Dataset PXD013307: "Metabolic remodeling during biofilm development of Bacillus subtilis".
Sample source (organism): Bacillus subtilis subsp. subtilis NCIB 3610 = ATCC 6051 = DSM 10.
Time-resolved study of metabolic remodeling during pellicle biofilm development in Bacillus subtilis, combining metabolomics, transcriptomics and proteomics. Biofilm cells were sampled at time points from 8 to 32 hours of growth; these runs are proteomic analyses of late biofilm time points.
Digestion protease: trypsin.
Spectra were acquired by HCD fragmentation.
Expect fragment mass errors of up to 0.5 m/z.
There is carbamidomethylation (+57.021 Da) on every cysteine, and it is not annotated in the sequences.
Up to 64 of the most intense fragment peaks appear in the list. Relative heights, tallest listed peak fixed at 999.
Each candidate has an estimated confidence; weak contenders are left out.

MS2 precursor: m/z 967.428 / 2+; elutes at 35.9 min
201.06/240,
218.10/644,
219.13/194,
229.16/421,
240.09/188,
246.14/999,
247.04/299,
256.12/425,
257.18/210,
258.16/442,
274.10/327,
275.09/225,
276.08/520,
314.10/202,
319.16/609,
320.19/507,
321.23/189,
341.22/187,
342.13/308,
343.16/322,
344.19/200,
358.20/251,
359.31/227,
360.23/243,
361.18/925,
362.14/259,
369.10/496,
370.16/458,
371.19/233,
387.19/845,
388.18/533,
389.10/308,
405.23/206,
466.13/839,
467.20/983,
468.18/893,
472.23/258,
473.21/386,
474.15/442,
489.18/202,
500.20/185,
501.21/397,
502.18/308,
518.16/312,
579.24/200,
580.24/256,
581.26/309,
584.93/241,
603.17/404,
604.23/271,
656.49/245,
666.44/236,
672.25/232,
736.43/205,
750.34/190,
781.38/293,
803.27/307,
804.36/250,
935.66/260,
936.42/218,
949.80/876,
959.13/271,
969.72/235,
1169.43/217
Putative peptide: NMDLEVNNHMAM[Oxidation]LEEK
Certainty: likely, 75%
Alternative assignments: NMDLEVNNHM[Oxidation]AMLEEK (long shot, 25%)
Species: Bacillus subtilis; Observed mass: 1932.841 Da
Annotated peaks for the first candidate:
246.14  b2
361.18  b3
218.10  a2
276.08  y2
474.15  b4
603.17  b5
518.16  y4
362.14  b3 isotope
666.44  y11^2+
405.23  y3
736.43  y6
500.20  y4-H2O